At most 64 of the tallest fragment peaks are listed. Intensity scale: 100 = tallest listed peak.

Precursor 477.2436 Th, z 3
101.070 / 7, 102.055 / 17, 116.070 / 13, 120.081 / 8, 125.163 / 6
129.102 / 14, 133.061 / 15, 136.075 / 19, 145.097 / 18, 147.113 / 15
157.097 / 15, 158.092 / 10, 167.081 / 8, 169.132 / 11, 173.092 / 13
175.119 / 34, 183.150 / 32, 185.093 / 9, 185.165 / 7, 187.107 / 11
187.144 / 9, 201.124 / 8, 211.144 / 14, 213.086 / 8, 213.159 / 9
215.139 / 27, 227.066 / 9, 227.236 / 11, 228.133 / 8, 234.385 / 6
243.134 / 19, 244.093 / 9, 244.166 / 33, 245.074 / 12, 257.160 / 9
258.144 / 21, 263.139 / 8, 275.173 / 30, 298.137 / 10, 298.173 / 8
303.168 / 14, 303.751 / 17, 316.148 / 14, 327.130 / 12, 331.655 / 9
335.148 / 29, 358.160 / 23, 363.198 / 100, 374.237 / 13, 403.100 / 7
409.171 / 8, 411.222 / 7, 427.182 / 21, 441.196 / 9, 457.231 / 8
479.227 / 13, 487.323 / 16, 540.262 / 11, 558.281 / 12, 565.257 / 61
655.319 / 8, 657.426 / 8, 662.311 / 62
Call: IEDVTPIPSDSTR (0.99)
Modifications: none; Elemental formula: C60H100N16O24; Calculated mass: 1428.7096 Da; Share of listed intensity explained: 41%; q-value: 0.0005; Protein: Small ribosomal subunit protein uS11A (RpS14a, C0HKA0); Residues whose order the peaks leave open: I1-E2, P6-I7, S9-D10, S11-T12
Fragment matches: [(363.198, "y3"), (662.311, "y6"), (565.257, "y5"), (175.119, "y1"), (215.139, "a2"), (358.160, "b3"), (243.134, "b2"), (102.055, "imm(E)"), (316.148, "internal DVT"), (558.281, "b5"), (540.262, "b5-18"), (158.092, "y1-17"), (298.137, "internal DVT-18"), (331.655, "y6(2+)"), (457.231, "b4"), (298.173, "internal VTP")]

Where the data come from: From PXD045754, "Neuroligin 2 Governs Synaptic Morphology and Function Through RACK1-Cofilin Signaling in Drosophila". The sample derives from Drosophila melanogaster. Sample conditions: extract: affinity pull-down. Proteins were proteolysed with trypsin. Tandem mass spectra were obtained on Q Exactive by means of HCD fragmentation.